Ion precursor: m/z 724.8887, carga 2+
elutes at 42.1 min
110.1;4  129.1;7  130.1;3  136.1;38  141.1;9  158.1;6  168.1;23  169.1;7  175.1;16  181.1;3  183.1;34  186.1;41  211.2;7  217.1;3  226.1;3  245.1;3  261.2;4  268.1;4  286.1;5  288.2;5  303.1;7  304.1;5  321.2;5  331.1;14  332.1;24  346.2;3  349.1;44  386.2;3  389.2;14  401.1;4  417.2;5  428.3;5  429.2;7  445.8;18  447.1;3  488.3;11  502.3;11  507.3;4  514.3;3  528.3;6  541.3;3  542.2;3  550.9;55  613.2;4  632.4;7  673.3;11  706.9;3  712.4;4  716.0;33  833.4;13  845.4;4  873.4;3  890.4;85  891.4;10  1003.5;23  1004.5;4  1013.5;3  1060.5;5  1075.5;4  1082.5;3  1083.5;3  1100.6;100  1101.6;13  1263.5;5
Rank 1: QGYPIGC[+57.0215]K[+57.0215]VTLR, good
Share of listed intensity explained: 79%
Bond coverage: 10 of 11
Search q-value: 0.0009
Observed mass: 1447.763 Da
Annotated peaks:
- 136.1: immonium Y
- 168.1: b2-H2O
- 175.1: y1
- 186.1: b2
- 288.2: y2
- 321.2: a3
- 331.1: b3-H2O
- 332.1: b3-NH3
- 349.1: b3
- 389.2: y3
- 417.2: y6^2
- 428.3: b4-H2O
- 429.2: b4-NH3
- 445.8: y7^2
- 488.3: y4
- 502.3: y8^2
- 541.3: b5-H2O
- 542.2: b5-NH3
- 550.9: y9^2
- 632.4: y10^2
- 673.3: y5
- 716.0: parent-H2O^2
- 833.4: y6
- 873.4: y7-NH3
- 890.4: y7
- 891.4: y7 iso1
- 1003.5: y8
- 1004.5: y8 iso1
- 1060.5: b9
- 1082.5: y9-H2O
- 1100.6: y9
- 1101.6: y9 iso1

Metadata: Origin (species): Salmonella phage SPN3US. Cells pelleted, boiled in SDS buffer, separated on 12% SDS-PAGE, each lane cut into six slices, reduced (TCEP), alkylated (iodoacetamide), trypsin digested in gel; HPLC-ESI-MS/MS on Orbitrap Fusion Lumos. Protein cleavage by trypsin. Instrument for these spectra: Orbitrap Fusion Lumos. Fragments were measured at unit resolution, so match them within 0.5 m/z.